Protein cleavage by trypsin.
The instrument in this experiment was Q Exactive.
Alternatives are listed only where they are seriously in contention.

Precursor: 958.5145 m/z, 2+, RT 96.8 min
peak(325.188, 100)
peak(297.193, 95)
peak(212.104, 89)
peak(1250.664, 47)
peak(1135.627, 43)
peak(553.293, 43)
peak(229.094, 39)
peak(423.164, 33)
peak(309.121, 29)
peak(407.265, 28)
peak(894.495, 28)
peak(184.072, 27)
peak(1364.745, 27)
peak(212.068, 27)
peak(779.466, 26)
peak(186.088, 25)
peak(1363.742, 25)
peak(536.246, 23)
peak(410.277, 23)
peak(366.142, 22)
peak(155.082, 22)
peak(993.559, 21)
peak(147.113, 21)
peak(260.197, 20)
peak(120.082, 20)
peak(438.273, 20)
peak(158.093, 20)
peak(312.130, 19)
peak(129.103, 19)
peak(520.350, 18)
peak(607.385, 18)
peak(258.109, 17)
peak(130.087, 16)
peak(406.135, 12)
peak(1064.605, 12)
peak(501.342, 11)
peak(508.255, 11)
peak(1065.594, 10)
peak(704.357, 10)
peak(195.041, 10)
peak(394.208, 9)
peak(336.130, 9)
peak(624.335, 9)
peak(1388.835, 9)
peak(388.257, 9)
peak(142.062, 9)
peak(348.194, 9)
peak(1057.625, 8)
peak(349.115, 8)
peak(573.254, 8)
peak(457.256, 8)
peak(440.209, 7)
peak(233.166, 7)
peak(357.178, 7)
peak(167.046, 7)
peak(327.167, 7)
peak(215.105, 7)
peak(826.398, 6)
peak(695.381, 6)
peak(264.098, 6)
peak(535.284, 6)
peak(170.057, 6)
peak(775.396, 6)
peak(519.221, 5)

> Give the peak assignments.
y1 (147.113), y2 (260.197), y3 (407.265), y4 (520.350), y5 (607.385), y7 (779.466), y8 (894.495), y9 (993.559), y10 (1064.605), y11 (1135.627), y12 (1250.664), y13 (1363.742), b2 (229.094), y1-H2O (129.103), y1-NH3 (130.087), b2-NH3 (212.068), b3-NH3 (309.121), b4-NH3 (366.142), b5-NH3 (423.164), b6-NH3 (536.246), int PGG (212.104), int DAA (258.109), int PGGL (325.188), int SLF (348.194), int DAAV (357.178), int PGGLI (438.273), immonium F (120.082), y13 13C (1364.745)

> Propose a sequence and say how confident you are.
NNPGGLIDAAVDTASLFIK [0.99]